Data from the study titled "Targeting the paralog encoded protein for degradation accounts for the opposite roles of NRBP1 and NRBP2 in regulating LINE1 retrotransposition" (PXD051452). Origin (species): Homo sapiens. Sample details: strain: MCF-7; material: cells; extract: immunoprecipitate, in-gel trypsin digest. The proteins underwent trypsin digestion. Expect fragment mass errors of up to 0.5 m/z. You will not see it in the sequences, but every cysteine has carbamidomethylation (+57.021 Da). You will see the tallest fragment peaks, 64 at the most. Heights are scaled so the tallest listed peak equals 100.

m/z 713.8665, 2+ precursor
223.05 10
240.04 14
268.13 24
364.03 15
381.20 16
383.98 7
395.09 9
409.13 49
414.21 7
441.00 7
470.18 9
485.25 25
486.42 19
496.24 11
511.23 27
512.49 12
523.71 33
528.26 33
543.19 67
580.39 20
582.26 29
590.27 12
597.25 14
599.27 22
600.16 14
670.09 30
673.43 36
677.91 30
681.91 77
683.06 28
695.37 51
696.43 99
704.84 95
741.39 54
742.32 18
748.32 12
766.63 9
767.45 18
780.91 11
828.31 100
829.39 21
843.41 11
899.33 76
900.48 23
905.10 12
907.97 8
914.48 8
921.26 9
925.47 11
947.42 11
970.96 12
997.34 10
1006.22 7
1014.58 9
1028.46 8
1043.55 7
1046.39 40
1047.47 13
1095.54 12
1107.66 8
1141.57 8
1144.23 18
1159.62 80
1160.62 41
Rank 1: [Delta:H(2)C(2)]-QILM[Oxidation]ASGSTTFTK [fair]
Neutral mass: 1425.718 Da
Ion assignments: a2+ at 240.04, b2+ at 268.13, b3-NH3+ at 364.03, b3+ at 381.20, y3+ at 395.09, y4+ at 496.24, b4-NH3+ at 511.23, y10++ at 523.71, b4+ at 528.26, y11++ or y5-NH3+ at 580.39, b5-NH3+ at 582.26, y5+ at 597.25, b5+ at 599.27, precursor-H2O++ at 704.84, y7+ at 741.39, y7+ isotope at 742.32, y8+ at 828.31, y8+ isotope at 829.39, y9+ at 899.33, y9+ isotope at 900.48, b9-NH3+ at 914.48, b10-H2O+ at 1014.58, y10-H2O+ at 1028.46, y10+ at 1046.39, y10+ isotope at 1047.47, y11-H2O+ at 1141.57, y11+ at 1159.62, y11+ isotope at 1160.62